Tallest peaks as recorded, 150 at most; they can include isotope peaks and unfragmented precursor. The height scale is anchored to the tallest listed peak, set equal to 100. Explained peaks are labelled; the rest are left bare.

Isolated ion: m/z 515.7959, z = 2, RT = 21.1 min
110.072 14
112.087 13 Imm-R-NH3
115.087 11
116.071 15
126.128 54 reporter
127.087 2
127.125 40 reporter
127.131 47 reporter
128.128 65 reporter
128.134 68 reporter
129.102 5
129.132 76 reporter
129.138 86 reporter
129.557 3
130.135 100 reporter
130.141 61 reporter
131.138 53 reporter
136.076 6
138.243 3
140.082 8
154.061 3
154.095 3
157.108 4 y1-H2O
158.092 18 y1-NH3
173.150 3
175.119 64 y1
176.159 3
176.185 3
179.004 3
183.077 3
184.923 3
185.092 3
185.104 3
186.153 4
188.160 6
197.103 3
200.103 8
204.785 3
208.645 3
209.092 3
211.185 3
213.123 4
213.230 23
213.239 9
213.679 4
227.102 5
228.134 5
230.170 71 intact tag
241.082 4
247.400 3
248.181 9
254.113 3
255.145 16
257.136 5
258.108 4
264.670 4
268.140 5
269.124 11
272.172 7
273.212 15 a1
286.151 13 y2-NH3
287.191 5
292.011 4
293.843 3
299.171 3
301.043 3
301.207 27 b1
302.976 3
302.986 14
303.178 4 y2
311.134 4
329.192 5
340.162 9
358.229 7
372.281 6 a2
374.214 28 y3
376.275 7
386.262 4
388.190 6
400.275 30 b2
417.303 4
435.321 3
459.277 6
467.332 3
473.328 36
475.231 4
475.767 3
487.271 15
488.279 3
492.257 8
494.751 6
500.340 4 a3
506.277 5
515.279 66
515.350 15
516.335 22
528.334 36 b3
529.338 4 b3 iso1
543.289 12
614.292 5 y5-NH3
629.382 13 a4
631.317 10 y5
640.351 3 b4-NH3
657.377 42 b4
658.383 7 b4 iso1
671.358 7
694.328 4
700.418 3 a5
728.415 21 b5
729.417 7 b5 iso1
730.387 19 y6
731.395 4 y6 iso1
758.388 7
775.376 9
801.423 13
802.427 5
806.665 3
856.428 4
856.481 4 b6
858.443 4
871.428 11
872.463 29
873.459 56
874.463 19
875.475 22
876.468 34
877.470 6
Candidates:
#1 [+229.1629]-AVQEAQR - 99%
PTMs: a TMT 6/10/11-plex tag on the N-terminus
Calculated mass: 1029.5770 Da
Explained intensity: 59%
Bond coverage: 6 of 6
Taxon: Equus caballus
Neutral mass: 1029.577 Da

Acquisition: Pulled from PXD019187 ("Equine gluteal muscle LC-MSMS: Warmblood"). In terms of species, the sample is from Equus caballus. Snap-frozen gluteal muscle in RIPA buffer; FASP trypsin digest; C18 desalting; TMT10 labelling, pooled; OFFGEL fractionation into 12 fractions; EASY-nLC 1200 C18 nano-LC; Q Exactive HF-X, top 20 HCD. Experimental condition: strain: Warmblood; material: gluteus medius muscle; mixed groups: myofibrillar myopathy and control horses in one TMT10 set; extract: RIPA buffer protein extract, tryptic peptides. Protease: trypsin.